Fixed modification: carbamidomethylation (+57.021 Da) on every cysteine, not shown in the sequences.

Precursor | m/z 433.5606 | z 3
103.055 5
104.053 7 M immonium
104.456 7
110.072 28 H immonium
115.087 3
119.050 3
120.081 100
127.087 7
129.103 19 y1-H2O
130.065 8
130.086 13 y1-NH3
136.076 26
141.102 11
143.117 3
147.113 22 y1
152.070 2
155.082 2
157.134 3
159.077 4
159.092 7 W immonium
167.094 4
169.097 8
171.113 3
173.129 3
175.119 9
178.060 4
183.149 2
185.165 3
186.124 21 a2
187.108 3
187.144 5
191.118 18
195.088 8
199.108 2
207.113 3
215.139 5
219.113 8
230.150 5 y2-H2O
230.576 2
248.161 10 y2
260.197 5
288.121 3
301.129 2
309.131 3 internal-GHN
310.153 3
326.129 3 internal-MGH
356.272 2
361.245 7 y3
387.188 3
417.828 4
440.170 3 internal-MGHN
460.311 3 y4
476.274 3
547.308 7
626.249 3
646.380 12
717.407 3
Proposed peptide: NVMGHNWVLTK [99%]
PTMs: none | Molecular formula: C58H91N17O15S | Error: -0.1 ppm | Protein match: Azurin (BB3856, P0A321) | Protein positions: 63-73 | Taxon: Bordetella bronchiseptica

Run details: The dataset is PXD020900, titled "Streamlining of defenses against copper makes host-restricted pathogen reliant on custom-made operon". The sample was obtained from Bordetella bronchiseptica. Sample details: material: cells; medium: Stainer-Scholte medium. Digestion protease: trypsin. Instrument for these spectra: Q Exactive.